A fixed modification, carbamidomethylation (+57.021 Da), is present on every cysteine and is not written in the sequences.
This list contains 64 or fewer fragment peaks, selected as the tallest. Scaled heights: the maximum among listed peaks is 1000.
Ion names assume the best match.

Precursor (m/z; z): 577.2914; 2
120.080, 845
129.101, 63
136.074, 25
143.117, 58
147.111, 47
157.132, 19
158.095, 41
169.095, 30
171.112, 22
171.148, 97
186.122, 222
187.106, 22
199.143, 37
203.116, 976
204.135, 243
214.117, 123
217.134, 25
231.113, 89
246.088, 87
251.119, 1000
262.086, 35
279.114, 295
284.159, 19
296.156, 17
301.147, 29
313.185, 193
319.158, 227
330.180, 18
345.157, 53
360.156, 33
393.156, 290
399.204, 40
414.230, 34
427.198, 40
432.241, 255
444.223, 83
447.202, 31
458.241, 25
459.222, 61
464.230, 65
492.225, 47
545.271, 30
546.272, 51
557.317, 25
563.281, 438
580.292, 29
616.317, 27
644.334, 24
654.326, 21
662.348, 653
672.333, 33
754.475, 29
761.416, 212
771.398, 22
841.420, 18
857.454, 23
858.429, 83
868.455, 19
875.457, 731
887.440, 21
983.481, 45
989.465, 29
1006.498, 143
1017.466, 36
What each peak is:
  147.11 y1+
  204.14 y2+
  319.16 y3+
  432.24 y4+
  563.28 y5+
  662.35 y6+
  761.42 y7+
  875.46 y8+
  1006.50 y9+
  279.11 b2+
  393.16 b3+
  492.23 b4+
  129.10 y1-H2O+
  186.12 y2-H2O+
  187.11 y2-NH3+
  301.15 y3-H2O+
  414.23 y4-H2O+
  545.27 y5-H2O+
  644.33 y6-H2O+
  857.45 y8-H2O+
  858.43 y8-NH3+
  251.12 a2+
  464.23 a4+
  171.15 VV-CO internal
  199.14 VV internal
  214.12 NV internal
  231.11 VM internal
  246.09 MN internal
  313.19 NVV internal
  330.18 VVM internal
  345.16 MNV internal
  360.16 MLD internal
  444.22 MNVV internal
  459.22 VMLD internal
  120.08 imm(F)
Leading candidate: FMNVVMLDGK (prob. 99%)
Mods: none; Monoisotopic mass: 1152.5671 Da; Intensity explained: 79%; Cleavages seen: 9 of 9; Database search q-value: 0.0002

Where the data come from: Proteins were digested with trypsin. Run on Orbitrap Exploris 480, fragmented with HCD.